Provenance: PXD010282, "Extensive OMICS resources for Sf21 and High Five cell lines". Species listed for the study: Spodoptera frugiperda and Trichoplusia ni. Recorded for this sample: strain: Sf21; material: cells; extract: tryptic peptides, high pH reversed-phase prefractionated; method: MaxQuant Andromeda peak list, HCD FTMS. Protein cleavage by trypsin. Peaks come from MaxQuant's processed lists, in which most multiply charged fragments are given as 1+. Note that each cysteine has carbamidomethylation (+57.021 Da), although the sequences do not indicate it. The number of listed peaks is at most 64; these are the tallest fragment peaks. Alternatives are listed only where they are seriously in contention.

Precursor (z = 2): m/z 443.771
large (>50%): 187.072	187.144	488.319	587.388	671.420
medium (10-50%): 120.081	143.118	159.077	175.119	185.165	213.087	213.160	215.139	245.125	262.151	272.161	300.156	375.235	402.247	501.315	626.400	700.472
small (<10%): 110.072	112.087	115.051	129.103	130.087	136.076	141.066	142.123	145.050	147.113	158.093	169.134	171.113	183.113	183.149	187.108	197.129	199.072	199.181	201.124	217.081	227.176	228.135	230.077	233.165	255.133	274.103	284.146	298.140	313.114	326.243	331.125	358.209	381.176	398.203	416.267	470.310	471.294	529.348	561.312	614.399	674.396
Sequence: DALVLLSR, firm
Mods: none
Chemical formula: C39H71N11O12
Monoisotopic mass: 885.5284 Da
Intensity explained: 53%
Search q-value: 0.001
Protein: O-glucosyltransferase rumi homolog (LOC118262465, A0A9R0CUE8)
Peak assignments: 112.087 -> R-NH3 immonium; 158.093 -> y1-NH3; 159.077 -> a2; 175.119 -> y1; 183.113 -> int(LS-H2O); 185.165 -> int(LV-CO); 187.072 -> b2; 199.181 -> int(LL-CO); 201.124 -> int(LS); 213.160 -> int(LV); 227.176 -> int(LL); 245.125 -> y2-NH3; 262.151 -> y2; 272.161 -> a3; 300.156 -> b3; 326.243 -> int(LVL); 358.209 -> y3-NH3; 375.235 -> y3; 470.310 -> y4-H2O; 471.294 -> y4-NH3; 488.319 -> y4; 587.388 -> y5; 700.472 -> y6